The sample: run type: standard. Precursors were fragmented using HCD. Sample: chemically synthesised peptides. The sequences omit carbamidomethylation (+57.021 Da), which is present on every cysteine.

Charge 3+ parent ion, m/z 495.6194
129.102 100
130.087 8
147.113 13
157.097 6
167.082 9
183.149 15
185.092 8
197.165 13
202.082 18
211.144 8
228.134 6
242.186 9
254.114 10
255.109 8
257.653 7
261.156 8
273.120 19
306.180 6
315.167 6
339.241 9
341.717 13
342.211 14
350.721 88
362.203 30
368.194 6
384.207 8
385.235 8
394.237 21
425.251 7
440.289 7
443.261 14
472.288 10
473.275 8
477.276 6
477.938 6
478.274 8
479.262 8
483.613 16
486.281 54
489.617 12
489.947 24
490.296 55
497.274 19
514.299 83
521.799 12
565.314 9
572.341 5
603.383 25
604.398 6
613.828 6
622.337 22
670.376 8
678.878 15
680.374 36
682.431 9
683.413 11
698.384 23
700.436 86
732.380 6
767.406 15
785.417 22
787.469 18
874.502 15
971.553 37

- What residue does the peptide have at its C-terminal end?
  Residue: lysine (K).

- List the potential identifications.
  KINSAPSSPIKTNK
Chance of being right: 99%

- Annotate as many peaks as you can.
  y1 147.113, y2 261.156, y3 362.203, y4 490.296, y5 603.383, y6 700.436, y6++ 350.721, y7 787.469, y7++ 394.237, y8 874.502, y9 971.553, y9++ 486.281, y10++ 521.799, y11++ 565.314, y12++ 622.337, y13++ 678.878, b2 242.186, b4 443.261, b5 514.299, b5++ 257.653, b6++ 306.180, b7 698.384, b8 785.417, y1-H2O 129.102, y1-NH3 130.087, y4-H2O 472.288, y4-NH3 473.275, y6-H2O 682.431, y6-NH3 683.413, y6-H2O++ 341.717, y6-NH3++ 342.211, y7-H2O++ 385.235, y9-H2O++ 477.276, y12-NH3++ 613.828, b4-H2O 425.251, b5-NH3 497.274, b7-H2O 680.374, b8-H2O 767.406, b8-H2O++ 384.207, prec-H2O+++ 489.617, prec-NH3+++ 489.947, int. PS-CO 157.097, int. PS-H2O 167.082, int. PI-CO 183.149, int. PS 185.092, int. NS 202.082, int. PI 211.144, int. IN 228.134, int. NSA-H2O 255.109, int. NSA 273.120, int. INS 315.167, int. PIK 339.241, int. PIKT 440.289

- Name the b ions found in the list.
  b2, b4, b5, b6, b7 and b8.

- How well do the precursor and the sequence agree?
  Against the calculated m/z of 495.6192, the error is +0.4 ppm.

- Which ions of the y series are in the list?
  y1, y2, y3, y4, y5, y6, y7, y8, y9, y10, y11, y12 and y13.

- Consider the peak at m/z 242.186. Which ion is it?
  At m/z 242.186 the ion is b2, which denotes the first 2 residues (KI), charge 1+.